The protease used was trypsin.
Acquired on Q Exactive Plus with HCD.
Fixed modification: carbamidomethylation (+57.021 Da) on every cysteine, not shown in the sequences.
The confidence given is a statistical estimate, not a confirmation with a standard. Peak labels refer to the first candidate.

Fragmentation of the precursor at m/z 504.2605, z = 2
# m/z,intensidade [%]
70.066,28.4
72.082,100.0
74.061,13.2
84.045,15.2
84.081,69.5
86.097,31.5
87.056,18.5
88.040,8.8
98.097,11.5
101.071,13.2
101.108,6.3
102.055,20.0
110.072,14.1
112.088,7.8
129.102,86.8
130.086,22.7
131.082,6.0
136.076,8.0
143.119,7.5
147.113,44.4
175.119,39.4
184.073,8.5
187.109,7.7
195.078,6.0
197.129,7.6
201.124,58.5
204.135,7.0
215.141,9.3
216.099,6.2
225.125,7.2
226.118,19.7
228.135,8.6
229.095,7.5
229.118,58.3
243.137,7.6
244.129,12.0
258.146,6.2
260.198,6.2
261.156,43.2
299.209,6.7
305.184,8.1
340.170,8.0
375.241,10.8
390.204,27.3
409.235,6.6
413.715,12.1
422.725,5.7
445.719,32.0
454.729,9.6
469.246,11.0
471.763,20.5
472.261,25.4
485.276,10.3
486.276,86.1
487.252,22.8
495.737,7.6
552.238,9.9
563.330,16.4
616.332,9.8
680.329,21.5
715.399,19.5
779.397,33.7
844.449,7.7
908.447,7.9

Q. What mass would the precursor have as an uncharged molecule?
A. Neutral mass: 1006.506 Da; formula: (m/z − 1.00728) × 2.

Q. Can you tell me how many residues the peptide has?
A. 8 residues.

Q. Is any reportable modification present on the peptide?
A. Yes, it carries oxidation on M6.

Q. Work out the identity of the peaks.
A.
| m/z | ion |
|---|---|
| 147.113 | y1 |
| 552.238 | y4 |
| 680.329 | y5 |
| 779.397 | y6 |
| 390.204 | y6²⁺ |
| 908.447 | y7 |
| 454.729 | y7²⁺ |
| 229.118 | b2 |
| 129.102 | y1-H2O |
| 130.086 | y1-NH3 |
| 258.146 | y2-H2O |
| 616.332 | y5-CH4SO |
| 715.399 | y6-CH4SO |
| 422.725 | y7-CH4SO²⁺ |
| 445.719 | y7-H2O²⁺ |
| 201.124 | a2 |
| 472.261 | parent-CH4SO²⁺ |
| 495.737 | parent-NH3²⁺ |
| 72.082 | V immonium |
| 84.045 | E-H2O immonium |
| 84.081 | K-NH3 immonium |
| 101.108 | K immonium |
| 102.055 | E immonium |

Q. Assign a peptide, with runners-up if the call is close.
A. VEVKEM(+15.99)EK
ID confidence: firm, 99%

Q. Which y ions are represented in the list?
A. y1, y4, y5, y6 and y7.